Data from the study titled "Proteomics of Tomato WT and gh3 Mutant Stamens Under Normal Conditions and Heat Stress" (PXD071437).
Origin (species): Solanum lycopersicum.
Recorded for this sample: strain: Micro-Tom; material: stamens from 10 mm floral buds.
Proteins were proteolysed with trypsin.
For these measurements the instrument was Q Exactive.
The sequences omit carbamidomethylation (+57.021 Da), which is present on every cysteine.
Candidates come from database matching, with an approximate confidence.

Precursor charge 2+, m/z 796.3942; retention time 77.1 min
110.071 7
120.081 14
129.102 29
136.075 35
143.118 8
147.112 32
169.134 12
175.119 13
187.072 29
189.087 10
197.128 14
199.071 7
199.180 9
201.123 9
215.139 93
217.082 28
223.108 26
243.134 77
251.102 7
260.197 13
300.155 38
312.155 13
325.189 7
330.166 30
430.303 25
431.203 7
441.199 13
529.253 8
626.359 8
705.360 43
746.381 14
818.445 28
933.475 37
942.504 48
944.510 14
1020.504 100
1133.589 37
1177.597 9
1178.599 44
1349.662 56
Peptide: IESELSDICDGILK (99%)
Modifications: only the fixed ones; Chemical formula: C67H114N16O26S; Calculated mass: 1590.7811 Da; Precursor error: -4.5 ppm; Bond coverage: 10 of 13; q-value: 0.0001; Precursor neutral mass: 1590.774 Da
Annotated peaks:
129.102,y1-H2O
147.112,y1
189.087,int ES-CO
199.071,int ES-H2O
201.123,int LS
215.139,a2
217.082,int ES
243.134,b2
260.197,y2
312.155,b3-H2O
330.166,b3
430.303,y4
441.199,b4-H2O
705.360,y6
818.445,y7
933.475,y8
1020.504,y9
1133.589,y10
1349.662,y12